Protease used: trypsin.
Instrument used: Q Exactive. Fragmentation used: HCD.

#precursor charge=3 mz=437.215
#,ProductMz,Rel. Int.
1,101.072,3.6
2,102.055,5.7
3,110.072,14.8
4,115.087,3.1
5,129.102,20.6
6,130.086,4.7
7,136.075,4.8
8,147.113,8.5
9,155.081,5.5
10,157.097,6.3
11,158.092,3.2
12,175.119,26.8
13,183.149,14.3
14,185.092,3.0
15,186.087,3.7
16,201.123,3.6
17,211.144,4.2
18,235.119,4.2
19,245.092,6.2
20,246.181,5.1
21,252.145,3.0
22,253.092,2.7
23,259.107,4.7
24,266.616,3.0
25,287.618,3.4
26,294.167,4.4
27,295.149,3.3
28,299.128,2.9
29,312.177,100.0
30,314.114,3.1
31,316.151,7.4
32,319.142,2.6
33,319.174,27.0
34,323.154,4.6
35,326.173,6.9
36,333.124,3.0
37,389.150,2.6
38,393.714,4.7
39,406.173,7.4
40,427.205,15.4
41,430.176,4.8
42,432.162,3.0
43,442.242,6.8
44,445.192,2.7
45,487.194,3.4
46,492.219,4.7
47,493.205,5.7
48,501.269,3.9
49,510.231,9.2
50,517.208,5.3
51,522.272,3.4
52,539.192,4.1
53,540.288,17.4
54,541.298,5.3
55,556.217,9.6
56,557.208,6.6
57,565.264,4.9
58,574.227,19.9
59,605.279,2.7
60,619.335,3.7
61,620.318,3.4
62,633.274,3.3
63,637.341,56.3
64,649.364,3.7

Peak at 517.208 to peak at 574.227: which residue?
It works out to 57.019, which fits glycine (G) (residue mass 57.021).

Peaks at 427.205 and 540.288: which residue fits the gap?
Peak-to-peak difference 113.083; matches leucine or isoleucine (L/I), residue mass 113.084.

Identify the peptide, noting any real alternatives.
1. SPM[Oxidation]GQGVPLDHR | 98%

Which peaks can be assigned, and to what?
312.177 (y2), 637.341 (y5), 319.174 (y5++), 175.119 (y1), 574.227 (b6), 540.288 (y4), 427.205 (y3), 110.072 (imm H), 183.149 (internal PL-CO), 556.217 (b6-H2O), 510.231 (b6-CH4SO), 326.173 (internal PLD), 157.097 (a2), 517.208 (b5), 430.176 (internal PM[Oxidation]GQ), 294.167 (y2-H2O), 211.144 (internal PL), 186.087 (internal GQ), 619.335 (y5-H2O), 101.072 (imm Q), 620.318 (y5-NH3), 487.194 (internal PM[Oxidation]GQG), 295.149 (y2-NH3), 158.092 (y1-NH3), 314.114 (b3-H2O), 333.124 (internal M[Oxidation]GQ), 185.092 (b2), 253.092 (internal DH), 389.150 (b4)

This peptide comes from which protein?
RNA-binding protein spenito (nito, Q7KMJ6), residues 203 to 214.